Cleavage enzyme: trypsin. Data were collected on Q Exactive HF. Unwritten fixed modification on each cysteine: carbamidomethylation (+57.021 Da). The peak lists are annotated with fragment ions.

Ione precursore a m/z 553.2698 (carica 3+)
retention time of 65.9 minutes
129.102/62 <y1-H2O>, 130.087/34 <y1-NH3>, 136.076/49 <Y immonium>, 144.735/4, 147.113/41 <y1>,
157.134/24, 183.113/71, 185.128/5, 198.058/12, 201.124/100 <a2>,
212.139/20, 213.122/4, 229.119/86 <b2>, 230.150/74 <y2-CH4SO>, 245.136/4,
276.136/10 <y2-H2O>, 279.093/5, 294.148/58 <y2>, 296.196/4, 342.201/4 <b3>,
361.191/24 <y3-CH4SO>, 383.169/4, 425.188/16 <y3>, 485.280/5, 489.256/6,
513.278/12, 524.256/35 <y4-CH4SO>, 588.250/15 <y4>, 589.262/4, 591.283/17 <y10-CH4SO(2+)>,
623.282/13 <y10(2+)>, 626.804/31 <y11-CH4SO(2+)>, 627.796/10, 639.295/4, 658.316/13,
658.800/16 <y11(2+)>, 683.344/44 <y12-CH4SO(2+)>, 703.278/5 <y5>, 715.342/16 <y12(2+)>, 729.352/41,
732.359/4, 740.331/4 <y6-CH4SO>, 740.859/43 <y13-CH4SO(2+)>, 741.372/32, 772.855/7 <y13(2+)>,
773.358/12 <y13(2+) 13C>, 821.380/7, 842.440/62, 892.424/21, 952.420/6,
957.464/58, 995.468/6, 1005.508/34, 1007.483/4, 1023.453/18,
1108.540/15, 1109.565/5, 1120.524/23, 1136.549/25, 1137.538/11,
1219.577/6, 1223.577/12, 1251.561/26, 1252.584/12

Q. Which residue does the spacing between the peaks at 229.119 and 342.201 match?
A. Taking the difference yields 113.082, in agreement with leucine or isoleucine (L/I), residue mass 113.084.

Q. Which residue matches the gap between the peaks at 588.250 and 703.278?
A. The two peaks differ by 115.028; this matches aspartate (D), residue mass 115.027.

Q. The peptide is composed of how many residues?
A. Residue count: 14.

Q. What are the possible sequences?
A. LDLAGRDLTDYMM[+15.9949]K
Confidence in the match: secure, 98%

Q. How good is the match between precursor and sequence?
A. The m/z should be 553.2690 in theory, so the error is +1.5 ppm.

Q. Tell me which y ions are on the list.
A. y1, y2, y3, y4, y5, y10, y11, y12 and y13.

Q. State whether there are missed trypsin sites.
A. 1 found, after R6.

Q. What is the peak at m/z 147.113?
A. That's y1 at m/z 147.113, in other words the last residue (K), charge 1+.